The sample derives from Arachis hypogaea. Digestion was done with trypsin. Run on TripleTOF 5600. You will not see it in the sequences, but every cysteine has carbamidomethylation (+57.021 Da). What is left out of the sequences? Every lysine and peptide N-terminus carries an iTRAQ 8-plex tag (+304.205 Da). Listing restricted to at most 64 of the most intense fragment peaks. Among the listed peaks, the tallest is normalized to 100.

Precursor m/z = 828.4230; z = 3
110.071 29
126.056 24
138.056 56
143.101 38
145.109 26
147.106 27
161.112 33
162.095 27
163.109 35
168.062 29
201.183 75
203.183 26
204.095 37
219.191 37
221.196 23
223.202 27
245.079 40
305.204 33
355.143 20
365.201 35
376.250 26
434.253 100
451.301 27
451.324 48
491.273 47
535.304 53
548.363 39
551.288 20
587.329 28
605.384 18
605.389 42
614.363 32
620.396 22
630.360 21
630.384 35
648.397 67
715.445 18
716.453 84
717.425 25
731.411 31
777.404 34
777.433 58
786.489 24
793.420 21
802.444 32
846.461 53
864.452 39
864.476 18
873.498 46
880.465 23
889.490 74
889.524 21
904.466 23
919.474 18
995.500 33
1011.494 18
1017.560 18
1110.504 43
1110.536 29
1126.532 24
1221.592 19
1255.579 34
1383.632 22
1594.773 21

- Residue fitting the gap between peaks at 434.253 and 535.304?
  For a gap of 101.051, the match is threonine (T), with residue mass 101.048.

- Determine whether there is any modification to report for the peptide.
  Yes, it bears oxidation on M6.

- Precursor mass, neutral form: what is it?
  The m/z less the proton mass (1.00728), all multiplied by 3, is 2482.247 Da.

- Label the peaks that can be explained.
  451.324 is y1+, 873.498 is y5+, 434.253 is b1+, 535.304 is b2+, 648.397 is b3+, 777.433 is b4+, 864.452 is b5+, 1011.494 is b6+, 1126.532 is b7+, 1255.579 is b8+, 1383.632 is b9+, 630.384 is b3-H2O+, 846.461 is b5-H2O+, 620.396 is a3+

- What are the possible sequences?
  ETIESM[Oxidation]DEQNLSATYK (99%)

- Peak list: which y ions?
  y1 and y5.

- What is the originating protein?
  Bet v I/Major latex protein domain-containing protein (Ahy_A08g040421, A0A445BZ50), residues 72 to 87.

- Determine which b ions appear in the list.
  b1, b2, b3, b4, b5, b6, b7, b8 and b9.